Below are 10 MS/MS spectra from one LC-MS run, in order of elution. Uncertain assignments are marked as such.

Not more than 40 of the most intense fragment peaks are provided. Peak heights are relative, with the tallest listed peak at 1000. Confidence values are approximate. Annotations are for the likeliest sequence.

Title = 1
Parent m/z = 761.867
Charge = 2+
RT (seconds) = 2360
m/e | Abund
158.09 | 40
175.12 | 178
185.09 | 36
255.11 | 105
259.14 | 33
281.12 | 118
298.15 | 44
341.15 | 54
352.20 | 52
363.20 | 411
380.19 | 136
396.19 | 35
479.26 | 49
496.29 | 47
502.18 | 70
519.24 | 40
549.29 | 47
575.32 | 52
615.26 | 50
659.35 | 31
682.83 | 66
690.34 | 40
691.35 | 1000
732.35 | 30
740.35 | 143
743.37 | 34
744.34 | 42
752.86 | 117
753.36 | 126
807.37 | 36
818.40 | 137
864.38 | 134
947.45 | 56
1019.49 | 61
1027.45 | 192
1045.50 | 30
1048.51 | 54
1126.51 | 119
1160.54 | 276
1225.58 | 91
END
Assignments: y13++ = 691.35 | y3+ = 363.20 | b11+ = 1160.54 | y10+ = 1027.45 | y1+ = 175.12 | b3-NH3+ = 380.19 | y9+ = 864.38 | precursor-NH3++ = 753.36 | y11+ = 1126.51 | b2-NH3+ = 281.12 | precursor-H2O++ = 752.86 | y12+ = 1225.58 | y13-NH3++ = 682.83 | b4-NH3+ = 479.26 | b4+ = 496.29 | b2+ = 298.15 | y1-NH3+ = 158.09 | y8+ = 807.37 | y2-NH3+ = 259.14 | b5+ = 659.35
Matches:
* [Delta:H(2)C(2)]-DRVVYGGNSADSTR (prob. 0.85)
Intensity explained: 74%
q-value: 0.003
Measured neutral mass: 1521.719 Da

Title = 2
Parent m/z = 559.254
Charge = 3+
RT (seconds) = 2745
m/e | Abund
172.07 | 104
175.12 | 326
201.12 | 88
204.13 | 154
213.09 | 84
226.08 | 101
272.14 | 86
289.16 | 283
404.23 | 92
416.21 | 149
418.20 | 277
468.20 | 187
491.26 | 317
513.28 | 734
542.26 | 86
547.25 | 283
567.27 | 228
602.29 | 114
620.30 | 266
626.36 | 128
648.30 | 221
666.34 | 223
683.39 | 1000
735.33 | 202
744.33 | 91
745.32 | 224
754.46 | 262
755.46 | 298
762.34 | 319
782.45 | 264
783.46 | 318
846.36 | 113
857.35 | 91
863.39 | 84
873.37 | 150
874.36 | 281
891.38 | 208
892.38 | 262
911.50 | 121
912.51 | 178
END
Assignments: y1+ = 175.12 | y4+ = 491.26 | y5+ = 620.30 | b4+ = 567.27 | b5+ = 666.34 | y6+ = 735.33 | b3+ = 468.20 | y5-H2O+ = 602.29 | y7-NH3+ = 846.36 | y3+ = 404.23 | y7+ = 863.39
Matches:
* [Carbamidomethyl]-SWHVVM[Oxidation]QDESTQR (prob. 0.40)
* SWH[Carbamidomethyl]VVM[Oxidation]QDESTQR (prob. 0.35)
The site of the modification is ambiguous.
Measured neutral mass: 1674.740 Da

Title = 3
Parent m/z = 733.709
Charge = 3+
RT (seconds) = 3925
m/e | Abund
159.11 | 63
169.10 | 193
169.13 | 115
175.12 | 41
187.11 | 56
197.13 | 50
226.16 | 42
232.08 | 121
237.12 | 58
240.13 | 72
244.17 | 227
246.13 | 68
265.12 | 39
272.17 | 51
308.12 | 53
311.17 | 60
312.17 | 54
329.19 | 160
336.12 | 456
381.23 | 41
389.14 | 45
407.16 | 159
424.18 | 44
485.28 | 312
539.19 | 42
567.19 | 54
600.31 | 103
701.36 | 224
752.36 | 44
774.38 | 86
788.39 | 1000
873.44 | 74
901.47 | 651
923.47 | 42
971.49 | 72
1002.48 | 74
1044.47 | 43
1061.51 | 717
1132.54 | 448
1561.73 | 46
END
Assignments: y2+ = 244.17 | b2-H2O+ = 169.10 | y14++ = 873.44 | b3-H2O+ = 240.13 | y16++ = 971.49 | a2+ = 159.11 | b2+ = 187.11 | y2-H2O+ = 226.16 | y3+ = 381.23
Matches:
* VSAPVNLYHSH[Carbamidomethyl]DAWLAHPK (prob. 0.15)
* VSAPVNLYH[Carbamidomethyl]SHDAWLAHPK (prob. 0.15)
The site of the modification is ambiguous.
Measured neutral mass: 2198.105 Da

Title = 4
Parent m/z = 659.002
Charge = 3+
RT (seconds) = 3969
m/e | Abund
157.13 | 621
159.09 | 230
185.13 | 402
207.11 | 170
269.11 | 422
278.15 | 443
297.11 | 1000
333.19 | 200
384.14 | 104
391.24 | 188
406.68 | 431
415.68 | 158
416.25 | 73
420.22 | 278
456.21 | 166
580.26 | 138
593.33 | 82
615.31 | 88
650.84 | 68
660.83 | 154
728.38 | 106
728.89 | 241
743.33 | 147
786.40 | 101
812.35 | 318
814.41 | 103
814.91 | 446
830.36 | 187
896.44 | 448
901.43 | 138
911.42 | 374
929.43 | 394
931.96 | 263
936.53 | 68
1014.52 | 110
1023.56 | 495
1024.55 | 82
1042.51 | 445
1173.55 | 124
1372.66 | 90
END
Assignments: a2+ = 157.13 | b2+ = 185.13 | y3+ = 420.22 | imm(W) = 159.09 | y2+ = 333.19 | y12++ = 728.38 | y14++ = 814.41
Matches:
* IAYGDGVDK[Carbamidomethyl]HTELVSWK (prob. 0.20)
* IAYGDGVDKH[Carbamidomethyl]TELVSWK (prob. 0.15)
The site of the modification is ambiguous.
Measured neutral mass: 1973.984 Da

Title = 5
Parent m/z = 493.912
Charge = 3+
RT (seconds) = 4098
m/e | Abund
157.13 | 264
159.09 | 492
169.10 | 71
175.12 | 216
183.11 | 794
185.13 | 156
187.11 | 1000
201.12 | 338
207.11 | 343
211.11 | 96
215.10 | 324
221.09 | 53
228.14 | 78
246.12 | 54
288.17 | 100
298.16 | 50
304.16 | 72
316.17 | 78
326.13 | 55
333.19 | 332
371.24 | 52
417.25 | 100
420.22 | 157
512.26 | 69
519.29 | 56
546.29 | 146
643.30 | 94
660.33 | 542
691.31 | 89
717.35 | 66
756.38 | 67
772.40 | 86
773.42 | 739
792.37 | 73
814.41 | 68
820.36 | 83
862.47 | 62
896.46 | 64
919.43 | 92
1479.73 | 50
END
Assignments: imm(W) = 159.09 | a2+ = 201.12 | y2+ = 333.19 | b2-H2O+ = 211.11 | b6-NH3+ = 691.31 | y7+ = 772.40 | y2-NH3+ = 316.17 | y9++ = 512.26 | b3-H2O+ = 326.13
Matches:
* EVDINHGD[Dehydrated]SVVWK (prob. 0.20)
* EVDINHGDS[Dehydrated]VVWK (prob. 0.15)
The site of the modification is ambiguous.
Measured neutral mass: 1478.714 Da

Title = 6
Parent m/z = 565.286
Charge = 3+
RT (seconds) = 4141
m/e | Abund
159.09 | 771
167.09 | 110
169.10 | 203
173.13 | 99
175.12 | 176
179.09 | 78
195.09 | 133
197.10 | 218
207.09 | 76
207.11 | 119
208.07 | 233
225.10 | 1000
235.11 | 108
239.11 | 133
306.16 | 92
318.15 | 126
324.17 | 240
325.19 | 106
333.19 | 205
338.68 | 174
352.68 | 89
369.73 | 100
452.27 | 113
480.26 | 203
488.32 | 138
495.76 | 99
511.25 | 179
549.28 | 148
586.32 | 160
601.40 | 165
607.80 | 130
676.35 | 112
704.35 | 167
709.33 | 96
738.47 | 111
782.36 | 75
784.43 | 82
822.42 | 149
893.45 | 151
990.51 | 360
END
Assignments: b2+ = 225.10 | imm(W) = 159.09 | y8+ = 990.51 | b3+ = 324.17 | a2+ = 197.10 | y2+ = 333.19 | y3+ = 480.26 | int(PA) = 169.10 | int(PALND) = 511.25 | b6+ = 704.35 | y7+ = 893.45 | y6+ = 822.42 | b5-H2O+ = 549.28 | b11++ = 607.80 | a6+ = 676.35 | y8++ = 495.76 | y5+ = 709.33 | b3-H2O+ = 306.16 | b6++ = 352.68 | b2-H2O+ = 207.09
Matches:
* SHVSK[Formyl]HPALNDFWK (prob. 0.80)
* SHVS[Formyl]KHPALNDFWK (prob. 0.10)
The site of the modification is ambiguous.
Measured neutral mass: 1692.836 Da

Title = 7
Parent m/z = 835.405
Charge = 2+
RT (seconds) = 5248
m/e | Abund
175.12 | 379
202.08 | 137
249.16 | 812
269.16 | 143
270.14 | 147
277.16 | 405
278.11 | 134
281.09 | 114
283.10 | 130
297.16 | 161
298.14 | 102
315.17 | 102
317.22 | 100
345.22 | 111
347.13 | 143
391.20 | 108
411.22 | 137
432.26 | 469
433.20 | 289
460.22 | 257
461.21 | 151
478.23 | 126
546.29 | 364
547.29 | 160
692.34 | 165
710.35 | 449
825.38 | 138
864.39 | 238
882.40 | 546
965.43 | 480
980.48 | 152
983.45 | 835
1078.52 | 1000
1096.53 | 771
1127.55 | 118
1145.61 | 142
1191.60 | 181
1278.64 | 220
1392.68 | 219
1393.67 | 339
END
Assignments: no ion series assigned
Matches: no confident match
Measured neutral mass: 1668.795 Da

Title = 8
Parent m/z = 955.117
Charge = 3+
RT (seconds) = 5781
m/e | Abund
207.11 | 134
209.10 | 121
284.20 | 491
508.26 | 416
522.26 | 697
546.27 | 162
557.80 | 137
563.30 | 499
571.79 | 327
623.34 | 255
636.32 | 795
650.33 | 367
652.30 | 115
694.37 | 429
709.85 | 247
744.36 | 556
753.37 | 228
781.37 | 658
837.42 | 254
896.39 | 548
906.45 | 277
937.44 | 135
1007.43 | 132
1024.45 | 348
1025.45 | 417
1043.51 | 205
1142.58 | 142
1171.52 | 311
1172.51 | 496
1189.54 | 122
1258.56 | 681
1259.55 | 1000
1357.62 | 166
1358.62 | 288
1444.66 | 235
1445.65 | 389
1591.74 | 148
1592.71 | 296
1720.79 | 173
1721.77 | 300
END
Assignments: b12++ = 636.32 | b10++ = 522.26 | y10+ = 1258.56 | y6+ = 781.37 | b14-H2O++ = 744.36 | y7+ = 896.39 | y4+ = 563.30 | b3+ = 284.20 | b7+ = 694.37 | y5+ = 650.33 | y8+ = 1024.45 | b11++ = 571.79 | y9+ = 1171.52 | b9+ = 906.45 | b6+ = 623.34 | b16-H2O++ = 837.42 | b13++ = 709.85 | y12+ = 1444.66 | b14++ = 753.37 | b10+ = 1043.51 | y11+ = 1357.62 | y4-NH3+ = 546.27 | y13+ = 1591.74 | b11+ = 1142.58 | y8-NH3+ = 1007.43 | int(AH) = 209.10
Matches:
* AIVMAHAPDHVEFSVSFQDMSPQYR at M+1 (prob. 0.90)
Intensity explained: 68%
Measured neutral mass: 2862.329 Da (M+1 peak)

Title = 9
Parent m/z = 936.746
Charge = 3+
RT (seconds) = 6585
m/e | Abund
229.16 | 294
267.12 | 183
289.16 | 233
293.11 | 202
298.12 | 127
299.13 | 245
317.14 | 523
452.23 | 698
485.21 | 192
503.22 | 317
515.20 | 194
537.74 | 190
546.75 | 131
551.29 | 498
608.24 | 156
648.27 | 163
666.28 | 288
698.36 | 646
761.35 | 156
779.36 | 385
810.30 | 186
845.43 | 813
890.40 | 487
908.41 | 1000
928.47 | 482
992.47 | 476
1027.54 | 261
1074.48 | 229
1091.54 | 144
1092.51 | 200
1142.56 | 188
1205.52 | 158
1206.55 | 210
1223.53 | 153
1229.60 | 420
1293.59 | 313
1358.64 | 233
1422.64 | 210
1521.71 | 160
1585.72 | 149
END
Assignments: b6+ = 908.41 | y6+ = 845.43 | y3+ = 452.23 | y5+ = 698.36 | b2+ = 317.14 | y4+ = 551.29 | b6-H2O+ = 890.40 | y7-CH4SO+ = 928.47 | y7+ = 992.47 | y10-CH4SO+ = 1229.60 | b5+ = 779.36 | b3+ = 503.22 | y10+ = 1293.59 | b4+ = 666.28 | y8-CH4SO+ = 1027.54 | b2-H2O+ = 299.13 | y2+ = 289.16 | y11-CH4SO+ = 1358.64 | b8-H2O+ = 1074.48 | y11+ = 1422.64 | int(YE) = 293.11 | b3-H2O+ = 485.21 | b8-H2O++ = 537.74 | y9-CH4SO+ = 1142.56 | b4-H2O+ = 648.27 | y12-CH4SO+ = 1521.71 | b9-H2O+ = 1205.52 | int(PSMYE) = 608.24 | b5-H2O+ = 761.35 | b9+ = 1223.53 | y12+ = 1585.72 | y8+ = 1091.54 | b8++ = 546.75
Matches:
* [Acetyl]-HHWYLEPSMYESDVM[Oxidation]FFVYNR (prob. 0.85)
Intensity explained: 89%
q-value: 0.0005
Measured neutral mass: 2807.216 Da

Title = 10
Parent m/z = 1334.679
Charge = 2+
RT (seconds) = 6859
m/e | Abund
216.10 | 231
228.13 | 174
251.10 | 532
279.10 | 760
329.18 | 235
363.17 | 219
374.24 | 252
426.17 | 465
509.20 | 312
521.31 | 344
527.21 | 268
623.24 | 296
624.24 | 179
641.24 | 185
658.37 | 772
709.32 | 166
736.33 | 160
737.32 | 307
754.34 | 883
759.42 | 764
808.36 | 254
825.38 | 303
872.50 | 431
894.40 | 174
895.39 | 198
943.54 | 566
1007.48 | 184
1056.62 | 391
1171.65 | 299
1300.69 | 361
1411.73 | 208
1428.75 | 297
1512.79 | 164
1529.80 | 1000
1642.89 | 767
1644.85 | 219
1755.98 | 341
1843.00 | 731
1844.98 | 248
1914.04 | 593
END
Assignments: y13+ = 1529.80 | b6+ = 754.34 | y5+ = 658.37 | y14+ = 1642.89 | y6+ = 759.42 | b2+ = 279.10 | y16+ = 1843.00 | y17+ = 1914.04 | y8+ = 943.54 | a2+ = 251.10 | b3+ = 426.17 | y7+ = 872.50 | y9+ = 1056.62 | y11+ = 1300.69 | y4+ = 521.31 | y15+ = 1755.98 | b4-H2O+ = 509.20 | b6-NH3+ = 737.32 | b7+ = 825.38 | y10+ = 1171.65 | y12+ = 1428.75 | b5-H2O+ = 623.24 | b4+ = 527.21 | b7-NH3+ = 808.36 | y3+ = 374.24 | int(TNL) = 329.18 | int(TN) = 216.10 | int(FTN) = 363.17 | y12-NH3+ = 1411.73 | b8-NH3+ = 895.39 | b9-H2O+ = 1007.48 | b5-NH3+ = 624.24 | int(NL) = 228.13 | b8-H2O+ = 894.40 | b6-H2O+ = 736.33
Matches:
* DYFTNLASLLTQEDIALTHFNLK at M+1 (prob. 0.90)
Intensity explained: 94%
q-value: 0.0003
Measured neutral mass: 2667.343 Da (M+1 peak)

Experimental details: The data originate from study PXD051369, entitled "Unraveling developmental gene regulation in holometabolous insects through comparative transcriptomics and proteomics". The sample was sourced from Bombyx mori. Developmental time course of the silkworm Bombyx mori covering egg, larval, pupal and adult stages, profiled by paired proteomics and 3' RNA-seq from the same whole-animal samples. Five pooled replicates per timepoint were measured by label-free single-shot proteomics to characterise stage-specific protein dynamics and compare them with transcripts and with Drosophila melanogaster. The sample: material: whole animal; time: egg, freshly laid (white); stage: egg. The protease here was trypsin. Fragmentation by HCD; spectra measured on Orbitrap Exploris 480.